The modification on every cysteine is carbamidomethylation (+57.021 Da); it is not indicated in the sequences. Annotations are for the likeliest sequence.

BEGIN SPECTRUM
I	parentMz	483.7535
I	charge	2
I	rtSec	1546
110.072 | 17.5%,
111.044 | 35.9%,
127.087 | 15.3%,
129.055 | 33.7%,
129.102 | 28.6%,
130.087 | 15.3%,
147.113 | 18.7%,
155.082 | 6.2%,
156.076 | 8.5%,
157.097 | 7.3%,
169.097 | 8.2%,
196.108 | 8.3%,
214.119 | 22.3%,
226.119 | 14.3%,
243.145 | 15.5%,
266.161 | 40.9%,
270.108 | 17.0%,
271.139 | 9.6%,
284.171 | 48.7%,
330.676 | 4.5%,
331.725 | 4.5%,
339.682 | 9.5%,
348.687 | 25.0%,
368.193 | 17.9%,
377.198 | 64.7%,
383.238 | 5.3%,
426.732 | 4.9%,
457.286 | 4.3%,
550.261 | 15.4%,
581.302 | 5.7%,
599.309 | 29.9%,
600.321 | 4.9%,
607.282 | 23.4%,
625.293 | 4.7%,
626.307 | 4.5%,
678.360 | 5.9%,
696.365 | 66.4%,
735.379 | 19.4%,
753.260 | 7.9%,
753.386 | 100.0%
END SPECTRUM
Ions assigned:
ion	m/z
y7	753.386
y6	696.365
y7^2	377.198
y2	284.171
y2-H2O	266.161
y5	599.309
y1-H2O	129.102
y6^2	348.687
b3	214.119
y7-H2O	735.379
y1	147.113
b5	368.193
Imm-H	110.072
internal GPD	270.108
a4	243.145
internal PDTVH	550.261
y1-NH3	130.087
internal GP-CO	127.087
b4	271.139
y6-H2O^2	339.682
b3-H2O	196.108
internal GV	157.097
internal GP	155.082
y6-H2O	678.360
y5-H2O	581.302
y3	383.238
y8^2	426.732
Potential peptides:
* GGVGPDTVHK 99%
Elemental formula: C41H67N13O14
Monoisotopic mass: 965.4930 Da
Matched intensity: 80%
From protein: Ribulose-phosphate 3-epimerase (RPE, Q96AT9)
Residues: 176-185
Species: Homo sapiens
Observed mass: 965.492 Da
Order not fixed by the main ion series: D6-T7

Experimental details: Source organism: Homo sapiens. Note that fragmentation was by HCD.